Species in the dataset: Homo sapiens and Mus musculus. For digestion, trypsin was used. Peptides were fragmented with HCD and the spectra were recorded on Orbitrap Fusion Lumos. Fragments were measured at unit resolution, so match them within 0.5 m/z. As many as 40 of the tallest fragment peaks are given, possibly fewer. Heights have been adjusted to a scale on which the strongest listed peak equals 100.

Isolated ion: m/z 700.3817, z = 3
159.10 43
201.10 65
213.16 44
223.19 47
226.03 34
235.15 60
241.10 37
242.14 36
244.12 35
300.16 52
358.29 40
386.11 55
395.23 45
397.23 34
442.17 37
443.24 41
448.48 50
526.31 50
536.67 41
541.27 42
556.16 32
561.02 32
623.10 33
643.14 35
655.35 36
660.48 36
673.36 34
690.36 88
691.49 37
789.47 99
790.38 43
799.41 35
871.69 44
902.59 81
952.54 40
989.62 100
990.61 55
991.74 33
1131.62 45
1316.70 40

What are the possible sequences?
LQAEVLEC(nem)VSLVELTSLK 99%

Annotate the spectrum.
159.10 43 ?
201.10 65 ?
213.16 44 ?
223.19 47 ?
226.03 34 ?
235.15 60 ?
241.10 37 ?
242.14 36 ?
244.12 35 ?
300.16 52 ?
358.29 40 ?
386.11 55 ?
395.23 45 y7^2
397.23 34 ?
442.17 37 b4
443.24 41 ?
448.48 50 ?
526.31 50 ?
536.67 41 ?
541.27 42 b5
556.16 32 b9^2
561.02 32 ?
623.10 33 ?
643.14 35 ?
655.35 36 ?
660.48 36 ?
673.36 34 ?
690.36 88 y6
691.49 37 y6 13C
789.47 99 y7
790.38 43 y7 13C
799.41 35 ?
871.69 44 ?
902.59 81 y8
952.54 40 ?
989.62 100 y9
990.61 55 y9 13C
991.74 33 ?
1131.62 45 ?
1316.70 40 y11

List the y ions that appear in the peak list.
y6, y7, y8, y9 and y11.

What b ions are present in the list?
b4, b5 and b9.